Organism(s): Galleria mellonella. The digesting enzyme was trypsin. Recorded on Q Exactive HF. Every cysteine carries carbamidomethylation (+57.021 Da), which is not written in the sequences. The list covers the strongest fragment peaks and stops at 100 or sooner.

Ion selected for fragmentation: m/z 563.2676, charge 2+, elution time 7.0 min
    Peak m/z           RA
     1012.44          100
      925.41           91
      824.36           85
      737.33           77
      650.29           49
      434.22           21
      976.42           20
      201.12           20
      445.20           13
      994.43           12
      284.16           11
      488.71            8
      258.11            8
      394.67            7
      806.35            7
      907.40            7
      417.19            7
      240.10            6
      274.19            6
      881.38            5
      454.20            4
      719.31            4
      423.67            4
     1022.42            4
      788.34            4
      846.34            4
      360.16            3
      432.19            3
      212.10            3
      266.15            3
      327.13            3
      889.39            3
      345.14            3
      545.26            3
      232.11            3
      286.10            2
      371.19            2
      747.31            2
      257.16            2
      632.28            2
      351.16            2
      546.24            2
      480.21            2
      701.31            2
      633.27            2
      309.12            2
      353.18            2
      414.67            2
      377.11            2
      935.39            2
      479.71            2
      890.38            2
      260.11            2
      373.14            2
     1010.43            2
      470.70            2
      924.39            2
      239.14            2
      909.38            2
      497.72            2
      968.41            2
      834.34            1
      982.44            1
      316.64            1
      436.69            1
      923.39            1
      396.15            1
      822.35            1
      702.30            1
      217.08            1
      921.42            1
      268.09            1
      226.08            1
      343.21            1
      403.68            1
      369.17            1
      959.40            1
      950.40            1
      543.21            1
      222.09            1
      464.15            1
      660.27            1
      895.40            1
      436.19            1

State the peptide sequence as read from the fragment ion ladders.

Precursor m/z 563.2676, charge 2+, neutral mass 1124.521 Da.

The y series is read from the C-terminus and starts from water plus a proton (19.018):
y2 274.19: +255.17 = possibly R + V
y3 434.22: +160.03 = C(+57.02)
y5 650.29: +216.07 = possibly D + T, or E + S
y6 737.33: +87.04 = S
y7 824.36: +87.03 = S
y8 925.41: +101.05 = T
y9 1012.44: +87.03 = S
From the last y ion to the intact peptide (MH+): 113.09 = L/I

Result: LSTSS[gap 216.07]C[gap 255.17], incomplete where a mass is shown. Read L as L or I.

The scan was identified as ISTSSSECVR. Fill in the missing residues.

SE weighs 216.075, for the gap of 216.07.
VR weighs 255.170, for the gap of 255.17.
The whole peptide comes to 1124.513 Da, against 1124.521 measured.

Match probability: 99%
Assignments: b(2) 201.12, internal SE 217.08, internal CV-CO 232.11, y(2)-NH3 257.16, internal CV 260.11, y(2) 274.19, b(3)-H2O 284.16, y(5)-H2O^2 316.64, y(6)-H2O^2 360.16, y(6)^2 369.17, b(4)-H2O 371.19, internal SEC 377.11, y(7)-H2O^2 403.68, y(3)-NH3 417.19, y(3) 434.22, y(8)-H2O^2 454.20, internal SSEC 464.15, y(9)-H2O^2 497.72, b(6)-H2O 545.26, y(5)-H2O 632.28, y(5)-NH3 633.27, y(5) 650.29, y(6)-H2O 719.31, y(6) 737.33, y(7)-H2O 806.35, y(7) 824.36, y(8)-H2O 907.40, y(8) 925.41, y(9)-H2O 994.43, y(9) 1012.44